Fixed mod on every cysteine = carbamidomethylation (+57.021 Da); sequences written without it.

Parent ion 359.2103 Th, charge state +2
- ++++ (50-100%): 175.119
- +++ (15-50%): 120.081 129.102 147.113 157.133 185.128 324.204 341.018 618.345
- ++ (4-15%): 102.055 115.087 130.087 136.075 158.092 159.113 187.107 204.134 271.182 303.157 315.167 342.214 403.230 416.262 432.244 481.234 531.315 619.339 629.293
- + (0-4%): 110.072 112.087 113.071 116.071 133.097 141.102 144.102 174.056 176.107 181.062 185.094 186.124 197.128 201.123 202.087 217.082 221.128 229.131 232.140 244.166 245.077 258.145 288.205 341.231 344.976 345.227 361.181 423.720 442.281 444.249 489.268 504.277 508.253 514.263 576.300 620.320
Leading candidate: VSVEVGK (prob. 98%)
Modified residues: none | Elemental formula: C31H56N8O11 | Calculated monoisotopic mass: 716.4069 Da | Precursor error: -1.1 ppm | Intensity explained: 26% | Bonds covered: 5 of 6 | Protein's organism: Homo sapiens | Measured neutral mass: 716.406 Da | Cleavage: one end was not made by the enzyme
What each peak is:
mz,ion
147.113,y(1)
204.134,y(2)
432.244,y(4)
531.315,y(5)
618.345,y(6)
187.107,b(2)
129.102,y(1)-H2O
130.087,y(1)-NH3
186.124,y(2)-H2O
159.113,a(2)
102.055,Imm-E

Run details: The biological source of the sample is Homo sapiens. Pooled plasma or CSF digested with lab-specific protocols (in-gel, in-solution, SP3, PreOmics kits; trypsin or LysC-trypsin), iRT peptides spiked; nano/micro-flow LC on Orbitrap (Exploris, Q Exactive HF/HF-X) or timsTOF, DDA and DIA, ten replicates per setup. Peptides were produced with trypsin as the protease. Ion dissociation was performed by HCD.